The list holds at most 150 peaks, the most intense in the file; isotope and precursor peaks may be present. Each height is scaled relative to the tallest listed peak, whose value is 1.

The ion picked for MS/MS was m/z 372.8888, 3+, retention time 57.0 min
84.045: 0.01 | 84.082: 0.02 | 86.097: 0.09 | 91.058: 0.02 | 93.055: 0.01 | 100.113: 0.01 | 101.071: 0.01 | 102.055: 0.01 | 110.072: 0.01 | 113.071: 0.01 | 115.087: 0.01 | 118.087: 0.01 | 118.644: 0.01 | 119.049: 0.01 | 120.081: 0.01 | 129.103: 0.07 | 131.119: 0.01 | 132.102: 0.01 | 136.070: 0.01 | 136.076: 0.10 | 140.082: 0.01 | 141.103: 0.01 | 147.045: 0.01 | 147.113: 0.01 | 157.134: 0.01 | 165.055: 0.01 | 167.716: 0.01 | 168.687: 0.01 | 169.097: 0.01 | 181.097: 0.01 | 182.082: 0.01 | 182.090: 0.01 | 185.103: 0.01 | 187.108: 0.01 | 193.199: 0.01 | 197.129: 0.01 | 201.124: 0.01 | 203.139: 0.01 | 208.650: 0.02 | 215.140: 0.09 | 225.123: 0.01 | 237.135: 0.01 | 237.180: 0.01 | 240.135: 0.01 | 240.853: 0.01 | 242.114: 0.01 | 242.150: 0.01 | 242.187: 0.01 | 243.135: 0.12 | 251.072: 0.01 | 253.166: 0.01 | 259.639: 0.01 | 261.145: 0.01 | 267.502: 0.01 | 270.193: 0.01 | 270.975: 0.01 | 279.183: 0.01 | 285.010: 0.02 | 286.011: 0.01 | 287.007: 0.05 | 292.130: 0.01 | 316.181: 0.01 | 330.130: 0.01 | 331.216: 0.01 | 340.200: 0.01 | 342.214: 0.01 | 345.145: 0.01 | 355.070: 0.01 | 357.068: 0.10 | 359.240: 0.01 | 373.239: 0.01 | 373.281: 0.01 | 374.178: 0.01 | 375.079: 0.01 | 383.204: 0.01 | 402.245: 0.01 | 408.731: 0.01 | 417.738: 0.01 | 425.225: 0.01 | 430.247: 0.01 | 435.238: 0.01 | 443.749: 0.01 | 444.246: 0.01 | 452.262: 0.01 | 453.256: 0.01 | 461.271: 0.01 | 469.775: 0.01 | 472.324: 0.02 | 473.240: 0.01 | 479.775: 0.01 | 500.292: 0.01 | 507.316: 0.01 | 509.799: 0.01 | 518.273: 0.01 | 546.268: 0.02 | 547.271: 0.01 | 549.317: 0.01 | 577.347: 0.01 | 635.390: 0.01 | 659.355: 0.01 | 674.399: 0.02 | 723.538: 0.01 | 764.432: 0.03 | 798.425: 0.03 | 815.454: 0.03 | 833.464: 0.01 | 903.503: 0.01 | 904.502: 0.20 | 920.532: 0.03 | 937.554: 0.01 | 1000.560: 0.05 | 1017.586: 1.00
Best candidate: VPREYIRAL
Confidence: 0.99
PTMs: none | Theoretical neutral mass: 1115.6451 Da | Error: -0.5 ppm | Explained intensity: 56% | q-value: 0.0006 | Source protein: DDB1- and CUL4-associated factor 13 (DCAF13, Q9NV06) | Residues: 37-45 | Species: Homo sapiens | Precursor neutral mass: 1115.645 Da | Residues the ladder does not order: none
Fragment matches:
ion	m/z
y1	132.102
y2	203.139
y3	359.240
y4	472.324
y5	635.390
y6	764.432
y7	920.532
y8	1017.586
b2	197.129
y3-NH3	342.214
y7-NH3	903.503
y8-NH3	1000.560
y8-H2O^2	500.292
internal-IR	270.193
internal-PRE	383.204
internal-PREY	546.268
internal-PREYI	659.355
internal-PREYIR	815.454
immonium E-H2O	84.045
immonium L/I	86.097
immonium E	102.055
immonium Y	136.076
internal-PREY 13C	547.271

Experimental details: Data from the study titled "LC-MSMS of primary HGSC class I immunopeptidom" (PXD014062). The sample was obtained from Homo sapiens. Recorded for this sample: material: ovarian tumor tissue; clinical group: high-grade serous ovarian carcinoma; extract: MHC class I immunoprecipitated peptides (W6/32). Protease digestion: not performed. Acquisition was done on Q Exactive HF.